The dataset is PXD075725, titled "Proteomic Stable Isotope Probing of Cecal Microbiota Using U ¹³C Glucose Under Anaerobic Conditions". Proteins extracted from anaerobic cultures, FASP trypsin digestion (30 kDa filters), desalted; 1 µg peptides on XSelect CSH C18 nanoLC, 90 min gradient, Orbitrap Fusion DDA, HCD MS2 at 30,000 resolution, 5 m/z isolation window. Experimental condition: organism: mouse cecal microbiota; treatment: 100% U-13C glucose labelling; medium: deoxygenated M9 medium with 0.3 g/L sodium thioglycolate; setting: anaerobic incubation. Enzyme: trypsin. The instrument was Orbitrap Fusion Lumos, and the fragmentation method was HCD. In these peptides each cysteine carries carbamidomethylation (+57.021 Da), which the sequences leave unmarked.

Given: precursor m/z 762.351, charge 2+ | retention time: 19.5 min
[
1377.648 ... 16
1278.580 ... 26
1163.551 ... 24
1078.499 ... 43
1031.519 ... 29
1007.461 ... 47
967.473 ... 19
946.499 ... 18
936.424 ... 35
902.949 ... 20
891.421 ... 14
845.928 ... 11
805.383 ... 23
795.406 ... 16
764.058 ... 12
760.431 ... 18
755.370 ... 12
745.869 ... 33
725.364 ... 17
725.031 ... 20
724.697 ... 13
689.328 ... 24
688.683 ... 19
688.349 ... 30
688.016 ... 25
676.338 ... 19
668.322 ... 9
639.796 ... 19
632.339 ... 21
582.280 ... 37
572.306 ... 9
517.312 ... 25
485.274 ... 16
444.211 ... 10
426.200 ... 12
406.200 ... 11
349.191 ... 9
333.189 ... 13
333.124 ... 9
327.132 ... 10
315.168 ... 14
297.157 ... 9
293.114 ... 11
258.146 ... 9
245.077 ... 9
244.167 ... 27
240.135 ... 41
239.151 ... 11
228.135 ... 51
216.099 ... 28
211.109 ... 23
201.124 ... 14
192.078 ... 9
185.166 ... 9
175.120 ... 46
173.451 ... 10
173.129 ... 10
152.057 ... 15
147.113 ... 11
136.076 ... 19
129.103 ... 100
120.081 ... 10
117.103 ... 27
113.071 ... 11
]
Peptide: GMGSLAAMENGSKDR
Conf.: uncertain
Alternative assignments: GMGSIAAMENGSKDR [uncertain]
These differ only by I and L, which have the same mass.
Annotation for the first candidate:
175.120  y_1+
333.124  b_4+
668.322  y_13++
676.338  y_6+
805.383  y_7+
936.424  y_8+
1007.461  y_9+
1078.499  y_10+